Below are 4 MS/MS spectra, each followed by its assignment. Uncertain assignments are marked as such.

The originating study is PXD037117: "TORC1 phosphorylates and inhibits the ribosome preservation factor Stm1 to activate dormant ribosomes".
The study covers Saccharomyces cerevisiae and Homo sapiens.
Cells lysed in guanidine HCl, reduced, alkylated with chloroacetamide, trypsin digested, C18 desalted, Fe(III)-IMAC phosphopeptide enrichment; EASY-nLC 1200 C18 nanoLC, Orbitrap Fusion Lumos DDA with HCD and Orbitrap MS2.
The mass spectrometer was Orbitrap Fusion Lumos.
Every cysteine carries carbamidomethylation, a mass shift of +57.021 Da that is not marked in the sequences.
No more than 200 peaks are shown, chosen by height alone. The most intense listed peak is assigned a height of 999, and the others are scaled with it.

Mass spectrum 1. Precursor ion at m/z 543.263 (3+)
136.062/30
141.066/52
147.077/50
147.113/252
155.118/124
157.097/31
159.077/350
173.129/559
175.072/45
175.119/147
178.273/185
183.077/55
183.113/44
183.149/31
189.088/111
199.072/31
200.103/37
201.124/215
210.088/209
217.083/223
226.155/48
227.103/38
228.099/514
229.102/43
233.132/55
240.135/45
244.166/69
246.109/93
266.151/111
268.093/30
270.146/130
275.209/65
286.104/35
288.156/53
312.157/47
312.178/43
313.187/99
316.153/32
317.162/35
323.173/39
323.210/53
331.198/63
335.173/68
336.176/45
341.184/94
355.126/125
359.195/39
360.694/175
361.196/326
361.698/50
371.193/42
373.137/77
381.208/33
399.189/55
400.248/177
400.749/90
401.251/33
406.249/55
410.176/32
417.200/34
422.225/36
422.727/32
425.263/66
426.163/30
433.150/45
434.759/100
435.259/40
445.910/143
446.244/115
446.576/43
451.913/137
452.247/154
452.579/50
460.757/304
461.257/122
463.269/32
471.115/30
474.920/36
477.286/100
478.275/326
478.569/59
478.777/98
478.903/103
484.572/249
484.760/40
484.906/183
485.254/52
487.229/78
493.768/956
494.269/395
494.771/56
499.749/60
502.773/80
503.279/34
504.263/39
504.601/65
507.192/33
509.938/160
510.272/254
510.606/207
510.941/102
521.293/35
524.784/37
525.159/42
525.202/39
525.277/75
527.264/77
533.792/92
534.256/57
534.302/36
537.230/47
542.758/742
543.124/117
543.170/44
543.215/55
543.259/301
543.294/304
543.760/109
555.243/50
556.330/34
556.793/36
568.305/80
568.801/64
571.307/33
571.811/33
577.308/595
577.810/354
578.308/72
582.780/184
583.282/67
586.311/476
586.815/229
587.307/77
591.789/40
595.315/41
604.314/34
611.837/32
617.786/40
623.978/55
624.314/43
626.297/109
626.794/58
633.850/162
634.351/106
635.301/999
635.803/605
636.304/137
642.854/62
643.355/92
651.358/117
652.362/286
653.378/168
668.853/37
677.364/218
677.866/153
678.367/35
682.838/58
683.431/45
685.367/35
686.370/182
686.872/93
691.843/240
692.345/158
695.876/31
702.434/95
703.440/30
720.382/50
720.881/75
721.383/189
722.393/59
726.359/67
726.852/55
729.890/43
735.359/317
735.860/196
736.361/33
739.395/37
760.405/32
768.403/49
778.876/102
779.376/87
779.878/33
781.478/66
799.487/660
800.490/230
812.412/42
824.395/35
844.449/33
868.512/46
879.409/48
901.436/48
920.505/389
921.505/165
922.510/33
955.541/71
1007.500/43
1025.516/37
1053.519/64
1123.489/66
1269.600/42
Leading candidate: ASSLSESS[Phospho]PPKAMKK, probability 0.98
Mods: phosphorylation on S8
Peak labels:
141.066,b2-H2O
147.113,y1
159.077,b2
228.099,b3-H2O
229.102,b3-H2O isotope
246.109,b3
270.146,internal-SSL-H2O
275.209,y2
288.156,internal-SSL
323.210,internal-PPK
331.198,a4
341.184,b4-H2O
359.195,b4
400.248,y7(2+)
400.749,y7(2+) isotope
401.251,y7(2+) 2nd isotope
406.249,y3
417.200,internal-SLSE
434.759,y8-H3PO4(2+)
435.259,y8-H3PO4(2+) isotope
471.115,internal-SESS[Phospho]
477.286,y4
478.275,y9-H3PO4(2+)
478.777,y9-H3PO4(2+) isotope
527.264,y9(2+)
543.259,prec(3+)
556.330,internal-PKAMK
582.780,y10-H2O(2+)
583.282,y10-H2O(2+) isotope
586.311,y11-H3PO4(2+)
586.815,y11-H3PO4(2+) isotope
587.307,y11-H3PO4(2+) 2nd isotope
591.789,y10(2+)
626.297,y11-H2O(2+)
626.794,y11-H2O(2+) isotope
635.301,y11(2+)
635.803,y11(2+) isotope
636.304,y11(2+) 2nd isotope
642.854,y12-H3PO4(2+)
643.355,y12-H3PO4(2+) isotope
653.378,internal-PPKAMK
682.838,y12-H2O(2+)
686.370,y13-H3PO4(2+)
686.872,y13-H3PO4(2+) isotope
691.843,y12(2+)
692.345,y12(2+) isotope
702.434,y6
703.440,y6 isotope
726.359,y13-H2O(2+)
726.852,y13-NH3(2+)
729.890,y14-H3PO4(2+)
735.359,y13(2+)
735.860,y13(2+) isotope
736.361,y13(2+) 2nd isotope
778.876,y14(2+)
779.376,y14(2+) isotope
779.878,y14(2+) 2nd isotope
799.487,y7
800.490,y7 isotope
868.512,y8-H3PO4
955.541,y9-H3PO4
1053.519,y9
1269.600,y11

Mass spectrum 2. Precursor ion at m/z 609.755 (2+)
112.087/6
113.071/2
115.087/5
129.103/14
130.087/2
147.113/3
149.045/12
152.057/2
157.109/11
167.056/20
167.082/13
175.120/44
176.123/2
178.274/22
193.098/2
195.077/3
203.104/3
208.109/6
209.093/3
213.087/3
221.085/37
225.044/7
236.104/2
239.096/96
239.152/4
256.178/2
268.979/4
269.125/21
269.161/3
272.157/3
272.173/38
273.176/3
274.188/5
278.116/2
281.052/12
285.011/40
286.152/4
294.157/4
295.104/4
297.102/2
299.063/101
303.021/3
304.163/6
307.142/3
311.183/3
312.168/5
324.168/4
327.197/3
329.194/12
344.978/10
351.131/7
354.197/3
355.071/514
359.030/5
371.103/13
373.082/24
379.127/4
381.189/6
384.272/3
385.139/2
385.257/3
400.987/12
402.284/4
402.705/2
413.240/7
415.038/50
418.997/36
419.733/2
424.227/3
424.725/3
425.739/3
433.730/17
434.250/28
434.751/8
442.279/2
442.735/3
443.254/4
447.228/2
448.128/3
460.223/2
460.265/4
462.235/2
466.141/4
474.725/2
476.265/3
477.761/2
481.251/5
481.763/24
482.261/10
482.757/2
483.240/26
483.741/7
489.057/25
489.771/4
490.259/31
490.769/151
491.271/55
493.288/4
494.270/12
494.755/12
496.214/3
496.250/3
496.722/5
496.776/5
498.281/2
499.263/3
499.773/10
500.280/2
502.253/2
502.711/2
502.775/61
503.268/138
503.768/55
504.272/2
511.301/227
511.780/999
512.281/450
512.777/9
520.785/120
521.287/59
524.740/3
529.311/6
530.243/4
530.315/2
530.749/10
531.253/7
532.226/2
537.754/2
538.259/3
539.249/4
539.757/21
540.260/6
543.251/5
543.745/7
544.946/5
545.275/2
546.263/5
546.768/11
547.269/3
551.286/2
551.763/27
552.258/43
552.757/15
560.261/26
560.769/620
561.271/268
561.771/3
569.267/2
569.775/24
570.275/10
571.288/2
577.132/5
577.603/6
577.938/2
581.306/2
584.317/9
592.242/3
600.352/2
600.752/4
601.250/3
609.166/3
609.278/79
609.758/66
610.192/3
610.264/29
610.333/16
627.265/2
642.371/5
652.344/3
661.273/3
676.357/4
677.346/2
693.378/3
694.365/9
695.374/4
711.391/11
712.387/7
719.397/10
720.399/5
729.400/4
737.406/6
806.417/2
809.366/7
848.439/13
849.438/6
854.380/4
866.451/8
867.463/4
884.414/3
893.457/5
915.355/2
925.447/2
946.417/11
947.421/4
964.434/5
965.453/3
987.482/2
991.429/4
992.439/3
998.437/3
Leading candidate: unassigned

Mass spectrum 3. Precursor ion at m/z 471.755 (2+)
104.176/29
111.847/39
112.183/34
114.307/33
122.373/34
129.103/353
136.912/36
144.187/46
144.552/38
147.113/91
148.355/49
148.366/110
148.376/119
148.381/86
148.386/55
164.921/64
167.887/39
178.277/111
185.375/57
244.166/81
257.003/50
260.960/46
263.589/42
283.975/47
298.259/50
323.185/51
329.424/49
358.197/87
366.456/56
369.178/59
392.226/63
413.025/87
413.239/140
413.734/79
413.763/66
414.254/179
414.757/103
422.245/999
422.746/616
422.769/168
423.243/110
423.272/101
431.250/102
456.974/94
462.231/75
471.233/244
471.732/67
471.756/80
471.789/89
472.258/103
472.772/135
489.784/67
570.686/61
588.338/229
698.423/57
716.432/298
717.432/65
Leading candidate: unassigned

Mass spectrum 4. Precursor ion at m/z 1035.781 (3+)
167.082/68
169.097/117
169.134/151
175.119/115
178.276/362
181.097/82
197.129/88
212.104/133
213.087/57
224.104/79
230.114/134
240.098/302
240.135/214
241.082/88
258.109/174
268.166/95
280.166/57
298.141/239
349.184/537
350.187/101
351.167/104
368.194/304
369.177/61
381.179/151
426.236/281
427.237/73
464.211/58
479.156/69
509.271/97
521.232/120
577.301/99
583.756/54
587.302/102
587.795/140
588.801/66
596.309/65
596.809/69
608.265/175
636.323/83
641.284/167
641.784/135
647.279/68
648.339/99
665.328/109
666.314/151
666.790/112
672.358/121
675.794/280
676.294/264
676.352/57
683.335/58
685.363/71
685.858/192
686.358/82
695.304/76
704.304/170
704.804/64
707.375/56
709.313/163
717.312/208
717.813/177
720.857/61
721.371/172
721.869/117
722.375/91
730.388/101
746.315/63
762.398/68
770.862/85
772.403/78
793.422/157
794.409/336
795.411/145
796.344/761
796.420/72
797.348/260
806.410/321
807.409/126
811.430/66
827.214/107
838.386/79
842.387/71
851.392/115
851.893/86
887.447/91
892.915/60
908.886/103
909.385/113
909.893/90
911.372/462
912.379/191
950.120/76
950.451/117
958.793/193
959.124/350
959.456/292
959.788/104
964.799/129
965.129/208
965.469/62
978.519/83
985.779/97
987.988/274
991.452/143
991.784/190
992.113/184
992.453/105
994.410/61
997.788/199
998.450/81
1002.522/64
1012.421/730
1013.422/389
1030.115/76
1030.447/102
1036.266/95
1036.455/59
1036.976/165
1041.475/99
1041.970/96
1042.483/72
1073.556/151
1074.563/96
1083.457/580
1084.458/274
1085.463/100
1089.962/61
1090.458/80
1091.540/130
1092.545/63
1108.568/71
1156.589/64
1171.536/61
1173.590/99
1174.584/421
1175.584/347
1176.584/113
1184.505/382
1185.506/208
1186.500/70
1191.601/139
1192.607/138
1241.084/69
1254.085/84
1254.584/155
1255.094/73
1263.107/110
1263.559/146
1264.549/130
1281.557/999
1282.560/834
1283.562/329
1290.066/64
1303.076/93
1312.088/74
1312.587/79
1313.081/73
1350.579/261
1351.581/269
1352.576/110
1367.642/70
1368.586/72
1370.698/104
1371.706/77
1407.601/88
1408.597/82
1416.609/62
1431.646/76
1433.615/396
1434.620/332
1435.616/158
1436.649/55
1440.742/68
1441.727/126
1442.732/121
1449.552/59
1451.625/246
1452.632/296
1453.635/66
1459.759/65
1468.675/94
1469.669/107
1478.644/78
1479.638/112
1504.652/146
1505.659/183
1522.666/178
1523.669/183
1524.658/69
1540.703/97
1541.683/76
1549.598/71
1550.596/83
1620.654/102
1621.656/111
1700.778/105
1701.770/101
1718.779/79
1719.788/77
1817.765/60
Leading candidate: QEKPAEKPAET[Phospho]PVATS[Phospho]PTATDSTSGDSSR, probability 0.98
Mods: phosphorylation on T11 and phosphorylation on S16
Peak labels:
169.097,internal-PA
169.134,internal-PV-CO
175.119,y1
197.129,internal-PV
230.114,a2
240.098,b2-H2O
241.082,b2-NH3
258.109,b2
268.166,internal-PVA
298.141,internal-PAE
349.184,y3
350.187,y3 isotope
368.194,b3-H2O
369.177,b3-NH3
426.236,internal-EKPA
427.237,internal-EKPA isotope
464.211,y4
479.156,internal-PAET[Phospho]
521.232,y5
583.756,y12-H2O(2+)
596.309,b11-H3PO4(2+)
596.809,b11-H3PO4(2+) isotope
608.265,y6
641.284,y13(2+)
641.784,y13(2+) isotope
665.328,b6-H2O
666.314,b6-NH3
675.794,y14-H3PO4(2+)
676.294,y14-H3PO4(2+) isotope
683.335,b6
709.313,y7
793.422,b7-H2O
794.409,b7-NH3
795.411,b7-NH3 isotope
796.344,y8
796.420,b7-NH3 2nd isotope
797.348,y8 isotope
811.430,b7
908.886,y18(2+)
909.385,y18(2+) isotope
909.893,y18(2+) 2nd isotope
911.372,y9
912.379,y9 isotope
994.410,y10-H2O
1012.421,y10
1013.422,y10 isotope
1030.115,prec-NH3(3+)
1030.447,prec-NH3(3+) isotope
1083.457,y11
1084.458,y11 isotope
1085.463,y11 2nd isotope
1091.540,b10-NH3
1092.545,b10-NH3 isotope
1108.568,b10
1184.505,y12
1185.506,y12 isotope
1186.500,y12 2nd isotope
1191.601,b11-H3PO4
1192.607,b11-H3PO4 isotope
1281.557,y13
1282.560,y13 isotope
1283.562,y13 2nd isotope
1350.579,y14-H3PO4
1351.581,y14-H3PO4 isotope
1352.576,y14-H3PO4 2nd isotope
1451.625,y15-H3PO4
1452.632,y15-H3PO4 isotope
1453.635,y15-H3PO4 2nd isotope
1468.675,b13-NH3
1469.669,b13-NH3 isotope
1522.666,y16-H3PO4
1523.669,y16-H3PO4 isotope
1524.658,y16-H3PO4 2nd isotope
1549.598,y15
1550.596,y15 isotope
1620.654,y16
1621.656,y16 isotope
1718.779,y18-H3PO4
1719.788,y18-H3PO4 isotope